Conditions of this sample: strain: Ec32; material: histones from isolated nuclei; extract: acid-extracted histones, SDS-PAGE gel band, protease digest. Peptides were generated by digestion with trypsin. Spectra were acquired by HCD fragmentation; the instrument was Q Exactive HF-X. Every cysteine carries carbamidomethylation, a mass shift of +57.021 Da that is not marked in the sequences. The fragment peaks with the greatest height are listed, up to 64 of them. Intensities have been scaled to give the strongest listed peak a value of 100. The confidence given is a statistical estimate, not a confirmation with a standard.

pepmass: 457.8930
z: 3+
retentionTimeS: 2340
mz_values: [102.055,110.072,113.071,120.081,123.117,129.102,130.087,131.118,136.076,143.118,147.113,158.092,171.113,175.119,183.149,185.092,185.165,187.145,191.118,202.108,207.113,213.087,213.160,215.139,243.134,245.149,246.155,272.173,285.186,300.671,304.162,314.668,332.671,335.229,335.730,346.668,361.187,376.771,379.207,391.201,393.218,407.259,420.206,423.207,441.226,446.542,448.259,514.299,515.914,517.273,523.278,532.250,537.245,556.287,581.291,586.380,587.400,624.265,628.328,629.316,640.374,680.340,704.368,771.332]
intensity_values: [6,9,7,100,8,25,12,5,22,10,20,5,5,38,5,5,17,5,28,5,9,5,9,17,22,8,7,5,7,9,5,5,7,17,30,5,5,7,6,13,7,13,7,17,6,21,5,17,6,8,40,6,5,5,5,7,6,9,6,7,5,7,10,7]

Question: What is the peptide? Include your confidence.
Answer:
1) NPDPYRDPLER, very high

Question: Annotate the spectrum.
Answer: 523.278 y8^2, 175.119 y1, 136.076 imm(Y), 514.299 y4, 393.218 y6^2, 102.055 imm(E), 158.092 y1-NH3, 304.162 y2

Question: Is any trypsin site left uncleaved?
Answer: 1 skipped, after R6.

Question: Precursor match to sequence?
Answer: By calculation the m/z is 457.8932, which means an error of -0.5 ppm.